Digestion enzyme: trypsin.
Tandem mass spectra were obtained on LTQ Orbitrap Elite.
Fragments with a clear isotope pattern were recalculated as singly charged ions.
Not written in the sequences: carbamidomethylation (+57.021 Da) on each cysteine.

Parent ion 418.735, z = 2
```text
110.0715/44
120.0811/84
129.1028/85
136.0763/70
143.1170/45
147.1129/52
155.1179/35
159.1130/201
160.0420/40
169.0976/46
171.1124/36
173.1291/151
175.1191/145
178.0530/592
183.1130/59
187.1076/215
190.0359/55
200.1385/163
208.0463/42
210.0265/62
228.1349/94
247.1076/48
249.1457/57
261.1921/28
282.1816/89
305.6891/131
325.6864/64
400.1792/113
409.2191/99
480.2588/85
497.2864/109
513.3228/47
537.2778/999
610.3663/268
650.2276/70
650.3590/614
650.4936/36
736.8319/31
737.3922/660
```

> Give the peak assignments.
175.1191 y1 +R, 409.2191 y3 +AY, 480.2588 y4 +A, 537.2778 y5 +G, 650.3590 y6 +L, 325.6864 y6²⁺, 737.3922 y7 +S, 187.1076 b2 +VS, 169.0976 b2-H2O, 282.1816 b3-H2O, 159.1130 a2, 143.1170 LG-CO internal, 171.1124 LG internal, 136.0763 Imm-Y

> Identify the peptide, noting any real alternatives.
VSLGAAYR (confident, 99%)

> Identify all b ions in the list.
b2.